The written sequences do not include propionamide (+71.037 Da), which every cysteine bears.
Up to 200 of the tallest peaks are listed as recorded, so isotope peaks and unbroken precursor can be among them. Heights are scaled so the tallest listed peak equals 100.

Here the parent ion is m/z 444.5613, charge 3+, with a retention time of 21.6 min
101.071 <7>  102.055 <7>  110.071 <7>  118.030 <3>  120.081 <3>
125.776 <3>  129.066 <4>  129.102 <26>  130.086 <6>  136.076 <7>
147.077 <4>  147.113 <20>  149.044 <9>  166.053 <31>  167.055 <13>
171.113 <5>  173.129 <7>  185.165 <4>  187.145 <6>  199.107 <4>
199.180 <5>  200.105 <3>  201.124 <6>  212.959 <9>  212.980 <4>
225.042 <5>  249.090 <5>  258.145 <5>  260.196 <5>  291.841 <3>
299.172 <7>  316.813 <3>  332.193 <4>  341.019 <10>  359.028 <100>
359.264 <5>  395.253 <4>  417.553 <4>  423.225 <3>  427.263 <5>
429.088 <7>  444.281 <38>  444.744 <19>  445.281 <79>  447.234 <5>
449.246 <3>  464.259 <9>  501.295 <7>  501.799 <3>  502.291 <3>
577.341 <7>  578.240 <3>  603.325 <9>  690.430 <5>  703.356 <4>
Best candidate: KPTHIIVETM[+15.9949]M[+15.9949] - 99%
Mods: oxidation on M10 and oxidation on M11
Formula: C57H98N14O18S2
Calculated mass: 1330.6625 Da
Precursor mass error: -0.3 ppm
Explained intensity: 16%
Bond coverage: 5 of 10
From protein: Sodium- and chloride-dependent taurine transporter (SLC6A6, Q9MZ34)
Neutral mass: 1330.662 Da
Peaks accounted for: 166.053 = y1, 464.259 = b4, 577.341 = b5, 690.430 = b6, 395.253 = b7++, 249.090 = y2-CH4SO, 447.234 = b4-NH3, 501.295 = b9-H2O++, 423.225 = precursor-CH4SO+++, 102.055 = E immonium, 110.071 = H immonium, 501.799 = b9-H2O++ isotope

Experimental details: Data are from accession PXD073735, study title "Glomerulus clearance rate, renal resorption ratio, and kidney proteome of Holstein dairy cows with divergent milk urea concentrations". Organism: Bos taurus. Sample details: strain: German Holstein; material: kidney cortex and medulla; medium: total mixed ration, 15% crude protein. Enzyme used for proteolysis: trypsin. The instrument in this experiment was Q Exactive HF.